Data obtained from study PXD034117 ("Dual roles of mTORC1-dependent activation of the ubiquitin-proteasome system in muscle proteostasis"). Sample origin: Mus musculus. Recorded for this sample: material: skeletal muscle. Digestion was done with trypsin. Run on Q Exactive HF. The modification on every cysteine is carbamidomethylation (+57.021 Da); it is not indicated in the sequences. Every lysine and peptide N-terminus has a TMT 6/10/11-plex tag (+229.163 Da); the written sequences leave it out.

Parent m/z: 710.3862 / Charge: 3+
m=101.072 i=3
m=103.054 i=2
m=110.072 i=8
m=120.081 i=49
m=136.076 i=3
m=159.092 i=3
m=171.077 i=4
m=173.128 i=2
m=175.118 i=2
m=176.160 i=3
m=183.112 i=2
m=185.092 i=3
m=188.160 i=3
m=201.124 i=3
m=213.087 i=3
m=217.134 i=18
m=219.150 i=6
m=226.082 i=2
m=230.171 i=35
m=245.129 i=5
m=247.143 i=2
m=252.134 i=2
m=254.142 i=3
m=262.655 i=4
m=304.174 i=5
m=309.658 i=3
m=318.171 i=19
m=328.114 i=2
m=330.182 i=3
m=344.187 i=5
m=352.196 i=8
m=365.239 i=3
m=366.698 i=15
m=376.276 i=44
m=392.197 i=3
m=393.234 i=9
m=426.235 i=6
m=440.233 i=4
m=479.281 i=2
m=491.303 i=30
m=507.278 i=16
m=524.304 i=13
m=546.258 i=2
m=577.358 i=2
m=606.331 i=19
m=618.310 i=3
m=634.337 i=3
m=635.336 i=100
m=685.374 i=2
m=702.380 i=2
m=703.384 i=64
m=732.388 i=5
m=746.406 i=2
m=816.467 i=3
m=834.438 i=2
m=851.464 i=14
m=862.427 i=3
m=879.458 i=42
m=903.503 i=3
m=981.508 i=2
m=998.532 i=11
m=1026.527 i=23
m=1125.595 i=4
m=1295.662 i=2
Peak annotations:
- b3, 635.34
- y4, 703.38
- immonium F, 120.08
- y1, 376.28
- b5, 879.46
- whole tag, 230.17
- y2, 491.30
- b6, 1026.53
- y3, 606.33
- PF-CO internal, 217.13
- b2, 507.28
- a5, 851.46
- a6, 998.53
- b1, 393.23
- y4^2+, 352.20
- FV-CO internal, 219.15
- PF internal, 245.13
- b4, 732.39
- b7, 1125.60
- PFF internal, 392.20
- y6, 903.50
- b3-NH3, 618.31
- VT internal, 201.12
- PD internal, 213.09
- a1, 365.24
- b5-NH3, 862.43
- y5, 816.47
- PD-CO internal, 185.09
- immonium Y, 136.08
- immonium Q, 101.07
- b9-H2O, 1295.66
- PDD internal, 328.11
- VT-H2O internal, 183.11
- VT-CO internal, 173.13
- a2, 479.28
- y4-H2O, 685.37
- FV internal, 247.14
Assignment: YNQPFFVTSLPDDK (99%)
Theoretical neutral mass: 2128.1247 Da | Cleavages seen: 13 of 13 | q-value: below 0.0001 | Source protein: Tripeptidyl-peptidase 2 (Tpp2, Q64514) | Protein's organism: Mus musculus | Measured neutral mass: 2128.137 Da